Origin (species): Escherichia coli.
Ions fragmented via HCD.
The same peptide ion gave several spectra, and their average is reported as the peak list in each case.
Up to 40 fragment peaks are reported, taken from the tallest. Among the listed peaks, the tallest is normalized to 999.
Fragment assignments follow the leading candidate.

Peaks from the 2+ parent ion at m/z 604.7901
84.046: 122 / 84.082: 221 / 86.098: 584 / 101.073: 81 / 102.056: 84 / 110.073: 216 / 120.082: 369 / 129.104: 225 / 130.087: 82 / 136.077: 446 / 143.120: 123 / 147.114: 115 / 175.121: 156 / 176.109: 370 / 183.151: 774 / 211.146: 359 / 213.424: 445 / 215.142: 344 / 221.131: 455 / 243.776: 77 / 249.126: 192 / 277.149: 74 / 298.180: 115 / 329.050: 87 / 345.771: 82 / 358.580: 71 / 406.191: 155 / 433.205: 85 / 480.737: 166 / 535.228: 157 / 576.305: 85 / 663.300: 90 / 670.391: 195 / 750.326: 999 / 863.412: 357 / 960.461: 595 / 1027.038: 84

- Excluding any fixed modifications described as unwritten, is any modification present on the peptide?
  Yes, specifically methylation on D7 and carbamidomethylation on C9.

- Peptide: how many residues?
  Residues: 10.

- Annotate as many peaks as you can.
  175.121 [y1+], 406.191 [y3+], 535.228 [y4+], 663.300 [y5+], 750.326 [y6+], 863.412 [y7+], 960.461 [y8+], 480.737 [y8++], 249.126 [b2+], 221.131 [a2+], 183.151 [PL-CO internal], 211.146 [PL internal], 298.180 [PLS internal], 84.046 [immonium Q-NH3], 86.098 [immonium L/I], 101.073 [immonium Q], 120.082 [immonium F]

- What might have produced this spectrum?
  FTPLSQD(me)AC(cam)R
Estimated probability: 0.99

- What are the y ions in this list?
  y1, y3, y4, y5, y6, y7 and y8.

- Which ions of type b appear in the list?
  b2.

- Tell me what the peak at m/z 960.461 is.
  The peak at m/z 960.461 comes from y8+, that is, the last 8 residues (PLSQDACR), charge 1+.

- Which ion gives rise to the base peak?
  m/z 750.326 is labelled y6+, which refers to the last 6 residues (SQDACR), charge 1+.